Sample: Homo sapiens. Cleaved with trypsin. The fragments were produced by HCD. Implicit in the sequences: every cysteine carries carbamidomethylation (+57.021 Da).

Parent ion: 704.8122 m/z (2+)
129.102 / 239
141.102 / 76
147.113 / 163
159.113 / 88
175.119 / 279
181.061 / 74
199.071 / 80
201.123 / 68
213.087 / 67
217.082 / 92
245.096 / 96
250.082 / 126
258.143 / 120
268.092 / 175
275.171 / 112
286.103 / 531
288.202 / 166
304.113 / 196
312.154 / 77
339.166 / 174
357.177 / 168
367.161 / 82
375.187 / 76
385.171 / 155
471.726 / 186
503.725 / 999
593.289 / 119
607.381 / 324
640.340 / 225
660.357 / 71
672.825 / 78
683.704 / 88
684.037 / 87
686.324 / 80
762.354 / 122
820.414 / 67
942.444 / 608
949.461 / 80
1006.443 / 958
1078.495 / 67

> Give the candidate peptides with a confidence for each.
ESSVPM[Oxidation]CQGELR
Conf.: 99%

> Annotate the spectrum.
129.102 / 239 unknown
141.102 / 76 unknown
147.113 / 163 unknown
159.113 / 88 unknown
175.119 / 279 y1
181.061 / 74 unknown
199.071 / 80 b2-H2O
201.123 / 68 unknown
213.087 / 67 unknown
217.082 / 92 b2
245.096 / 96 internal PM[Oxidation]
250.082 / 126 unknown
258.143 / 120 unknown
268.092 / 175 unknown
275.171 / 112 unknown
286.103 / 531 b3-H2O
288.202 / 166 y2
304.113 / 196 b3
312.154 / 77 unknown
339.166 / 174 unknown
357.177 / 168 unknown
367.161 / 82 unknown
375.187 / 76 unknown
385.171 / 155 b4-H2O
471.726 / 186 y8-CH4SO^2
503.725 / 999 y8^2
593.289 / 119 unknown
607.381 / 324 unknown
640.340 / 225 unknown
660.357 / 71 unknown
672.825 / 78 unknown
683.704 / 88 unknown
684.037 / 87 unknown
686.324 / 80 unknown
762.354 / 122 y6
820.414 / 67 unknown
942.444 / 608 y8-CH4SO
949.461 / 80 unknown
1006.443 / 958 y8
1078.495 / 67 unknown

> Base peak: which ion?
Ion: y8^2. m/z: 503.725. Corresponds to the last 8 residues (PMCQGELR), charge 2+.

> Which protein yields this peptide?
Prolyl 3-hydroxylase OGFOD1 (OGFOD1, Q8N543), residues 429 to 440.

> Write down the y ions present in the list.
y1, y2, y6 and y8.

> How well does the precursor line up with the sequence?
We calculate m/z 704.8134, so the error is -1.7 ppm.